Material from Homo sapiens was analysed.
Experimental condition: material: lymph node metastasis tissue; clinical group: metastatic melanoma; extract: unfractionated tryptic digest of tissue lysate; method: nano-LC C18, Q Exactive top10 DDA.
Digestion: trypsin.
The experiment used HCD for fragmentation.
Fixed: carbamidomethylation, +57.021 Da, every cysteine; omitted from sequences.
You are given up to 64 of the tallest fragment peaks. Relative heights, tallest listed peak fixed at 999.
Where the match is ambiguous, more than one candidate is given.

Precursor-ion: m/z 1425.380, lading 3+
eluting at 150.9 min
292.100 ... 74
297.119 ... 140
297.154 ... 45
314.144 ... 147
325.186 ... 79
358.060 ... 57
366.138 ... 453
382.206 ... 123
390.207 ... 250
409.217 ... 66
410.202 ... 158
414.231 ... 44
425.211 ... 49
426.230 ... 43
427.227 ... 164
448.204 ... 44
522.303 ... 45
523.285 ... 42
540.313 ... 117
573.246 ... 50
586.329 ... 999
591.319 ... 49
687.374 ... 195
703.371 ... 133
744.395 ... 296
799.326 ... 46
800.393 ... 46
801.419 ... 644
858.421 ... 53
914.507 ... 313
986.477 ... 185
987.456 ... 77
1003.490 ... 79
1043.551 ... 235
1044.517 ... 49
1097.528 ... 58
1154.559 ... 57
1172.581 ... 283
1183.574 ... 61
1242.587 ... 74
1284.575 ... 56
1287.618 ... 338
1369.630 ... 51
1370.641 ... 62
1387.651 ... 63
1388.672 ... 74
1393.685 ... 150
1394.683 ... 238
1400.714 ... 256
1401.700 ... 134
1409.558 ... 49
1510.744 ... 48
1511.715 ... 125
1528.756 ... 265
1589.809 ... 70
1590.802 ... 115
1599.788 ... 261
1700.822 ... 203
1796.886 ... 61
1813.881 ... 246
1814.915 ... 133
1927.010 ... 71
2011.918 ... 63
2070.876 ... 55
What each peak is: 390.21 [y3 +QSR]; 586.33 [y5 +PV]; 687.37 [y6 +T]; 744.40 [y7 +G]; 801.42 [y8 +G]; 914.51 [y9 +L]; 1043.55 [y10 +E]; 1172.58 [y11 +E]; 1287.62 [y12 +D]; 1400.71 [y13 +L]; 1528.76 [y14 +Q]; 1599.79 [y15 +A]; 800.39 [y15^2]; 1700.82 [y16 +T]; 1927.01 [y18 +IL]; 314.14 [b3 +QGQ]; 427.23 [b4 +I]; 540.31 [b5 +I]; 703.37 [b6 +Y]; 1003.49 [b8 +NW]; 1387.65 [b12]; 1154.56 [y11-18]; 1510.74 [y14-18]; 1511.72 [y14-17]; 1796.89 [y17-17]; 297.12 [b3-17]; 409.22 [b4-18]; 410.20 [b4-17]; 522.30 [b5-18]; 523.29 [b5-17]; 986.48 [b8-17]; 1242.59 [b11-17]; 1369.63 [b12-18]; 1370.64 [b12-17]; 325.19 [internal PVQ]; 414.23 [internal LTAQ]; 426.23 [internal TPVQ]
Candidate sequences: {"QGQIIYNWQGAQSTQDEVAASAILTAQLDEELGGTPVQSR as its M+1 isotope": "uncertain, 60%", "QGQIIYN(deam)WQGAQSTQDEVAASAILTAQLDEELGGTPVQSR": "outside chance, 25%"}
Source protein: Gelsolin (GSN, P06396)
Position in protein: 486-525
Organism: Homo sapiens